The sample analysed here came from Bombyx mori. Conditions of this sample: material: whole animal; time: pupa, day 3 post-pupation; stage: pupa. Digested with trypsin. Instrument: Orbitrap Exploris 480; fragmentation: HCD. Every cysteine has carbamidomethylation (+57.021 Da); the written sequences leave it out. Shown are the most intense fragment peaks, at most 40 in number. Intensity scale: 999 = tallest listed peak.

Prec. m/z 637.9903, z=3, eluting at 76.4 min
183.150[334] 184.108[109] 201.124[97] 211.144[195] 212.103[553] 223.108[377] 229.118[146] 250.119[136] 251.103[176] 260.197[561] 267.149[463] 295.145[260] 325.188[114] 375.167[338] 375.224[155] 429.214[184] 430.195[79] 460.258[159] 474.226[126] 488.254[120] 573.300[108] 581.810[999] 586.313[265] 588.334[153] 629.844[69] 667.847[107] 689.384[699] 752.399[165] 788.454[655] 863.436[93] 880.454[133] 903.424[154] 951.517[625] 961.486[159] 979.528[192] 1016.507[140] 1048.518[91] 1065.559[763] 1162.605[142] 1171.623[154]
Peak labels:
961.486 → y8
1171.623 → y10
586.313 → y10^2+
667.847 → y11^2+
251.103 → b2
1048.518 → b9-H2O
223.108 → a2
Ranked matches:
#1 SYVEVYPIDESKPVMR (prob. 90%)
Mass error: +2.2 ppm; Backbone bonds with an ion: 4 of 15; From protein: Uncharacterized protein (A0A8R2GBH3); Position in protein: 94-109; Species: Bombyx mori; Order not shown by the fragments: S1-Y2, V3-V5, P7-I8, D9-R16
Likely also present: LPNYVTNVDLK (2+), giving b2 211.144, y2 260.197, b3 325.188, y3 375.224, b4 488.254, y6 689.384, y7 788.454, y8 951.517, b9 1016.507, y9 1065.559